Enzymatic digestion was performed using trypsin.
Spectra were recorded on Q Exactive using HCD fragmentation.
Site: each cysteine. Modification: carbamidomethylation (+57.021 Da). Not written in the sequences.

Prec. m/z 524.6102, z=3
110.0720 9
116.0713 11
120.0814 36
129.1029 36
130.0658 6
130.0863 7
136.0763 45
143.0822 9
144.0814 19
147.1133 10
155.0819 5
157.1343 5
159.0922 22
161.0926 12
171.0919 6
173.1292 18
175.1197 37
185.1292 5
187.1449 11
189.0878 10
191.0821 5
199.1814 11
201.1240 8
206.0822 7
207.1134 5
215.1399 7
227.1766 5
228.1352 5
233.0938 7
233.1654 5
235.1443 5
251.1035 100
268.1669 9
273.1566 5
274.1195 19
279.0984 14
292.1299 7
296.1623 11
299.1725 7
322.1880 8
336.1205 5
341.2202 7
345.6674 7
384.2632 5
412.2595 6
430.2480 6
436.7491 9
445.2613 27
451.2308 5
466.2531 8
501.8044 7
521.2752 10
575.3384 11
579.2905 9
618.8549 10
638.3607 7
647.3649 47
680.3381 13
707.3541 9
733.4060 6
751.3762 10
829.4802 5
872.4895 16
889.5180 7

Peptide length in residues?
14 amino acid residues.

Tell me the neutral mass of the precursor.
(m/z − 1.00728) × 3 = 1570.809 Da.

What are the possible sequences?
DYGSFIPGIRPGHR
Confidence in the match: confident, 99%

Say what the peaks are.
a_2 at 251.1035, y_12++ at 647.3649, Imm-Y at 136.0763, y_1 at 175.1197, Imm-F at 120.0814, y_8++ at 445.2613, internal GSF-H2O at 274.1195, y_8-NH3 at 872.4895, b_2 at 279.0984, y_10++ at 575.3384, y_11++ at 618.8549, internal IPG at 268.1669, Imm-H at 110.0720, y_8-NH3++ at 436.7491, y_4 at 466.2531, y_9++ at 501.8044, y_8 at 889.5180, y_12-H2O++ at 638.3607, internal GSF at 292.1299, b_3 at 336.1205, internal PG at 155.0819

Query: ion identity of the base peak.
Assignment for m/z 251.1035: a_2, i.e. the first 2 residues (DY), charge 1+, minus CO.